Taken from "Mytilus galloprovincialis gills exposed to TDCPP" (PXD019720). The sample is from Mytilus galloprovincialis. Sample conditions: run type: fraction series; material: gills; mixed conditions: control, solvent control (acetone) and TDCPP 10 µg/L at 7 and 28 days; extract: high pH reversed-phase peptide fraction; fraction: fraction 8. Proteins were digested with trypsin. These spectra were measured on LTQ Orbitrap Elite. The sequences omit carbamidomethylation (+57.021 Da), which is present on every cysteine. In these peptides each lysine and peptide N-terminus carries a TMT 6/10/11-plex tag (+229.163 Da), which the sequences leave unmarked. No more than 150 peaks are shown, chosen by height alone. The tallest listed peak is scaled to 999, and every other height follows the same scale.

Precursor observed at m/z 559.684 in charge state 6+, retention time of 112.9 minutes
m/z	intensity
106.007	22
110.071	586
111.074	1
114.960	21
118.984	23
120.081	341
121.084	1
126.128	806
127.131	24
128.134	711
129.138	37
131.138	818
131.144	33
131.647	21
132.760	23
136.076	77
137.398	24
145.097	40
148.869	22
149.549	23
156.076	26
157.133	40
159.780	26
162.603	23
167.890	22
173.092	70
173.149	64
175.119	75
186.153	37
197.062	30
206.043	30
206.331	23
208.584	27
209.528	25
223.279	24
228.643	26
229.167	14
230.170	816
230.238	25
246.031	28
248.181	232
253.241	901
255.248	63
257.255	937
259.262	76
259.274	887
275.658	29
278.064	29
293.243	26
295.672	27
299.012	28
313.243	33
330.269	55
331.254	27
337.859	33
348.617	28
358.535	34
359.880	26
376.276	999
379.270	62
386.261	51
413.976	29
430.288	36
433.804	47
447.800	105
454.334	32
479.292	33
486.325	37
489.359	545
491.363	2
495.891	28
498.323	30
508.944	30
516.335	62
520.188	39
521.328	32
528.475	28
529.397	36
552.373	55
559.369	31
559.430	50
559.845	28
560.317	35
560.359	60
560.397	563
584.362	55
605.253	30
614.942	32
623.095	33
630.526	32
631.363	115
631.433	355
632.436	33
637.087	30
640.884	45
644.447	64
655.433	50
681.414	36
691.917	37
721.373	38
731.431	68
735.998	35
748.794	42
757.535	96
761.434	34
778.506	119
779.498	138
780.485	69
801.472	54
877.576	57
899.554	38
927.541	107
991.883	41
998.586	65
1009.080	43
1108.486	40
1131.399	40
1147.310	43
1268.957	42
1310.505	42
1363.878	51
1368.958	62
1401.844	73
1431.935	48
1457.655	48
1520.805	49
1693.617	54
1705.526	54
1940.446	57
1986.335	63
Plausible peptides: {"KGIHTAVDASKPPKEVFAAIK": "firm"}
PTMs: only the fixed ones; Elemental formula: C141[13C]20H267N32[15N]5O38; Calculated monoisotopic mass: 3352.0620 Da; Intensity explained: 50%; Protein match: Adenylate kinase (MGAL_10B014075, A0A8B6GKD6); Residues: 201-221; Stretches of unproven order: K1-G2, A6-D8, A9-K11, K14-E15
Marked peaks: y1 = 376.276, reporter = 131.138, intact tag = 230.170, reporter = 126.128, reporter = 128.134, imm. H = 110.071, y2 = 489.359, y4 = 631.433, imm. F = 120.081, y10 2+ = 779.498, y5 = 778.506, internal DASK = 631.363, b4 2+ = 447.800, b3 = 757.535, internal PPKEV = 780.485, b2 = 644.447, b3 2+ = 379.270, internal ASK = 516.335, y6 = 877.576, internal PKE = 584.362, internal KPP = 552.373, y8 = 1363.878, b8 2+ = 640.884, reporter = 129.138, internal PPKE = 681.414, reporter = 131.144, y4 iso1 = 632.436, b5 2+ = 498.323, reporter = 127.131, imm. H iso1 = 111.074, imm. F iso1 = 121.084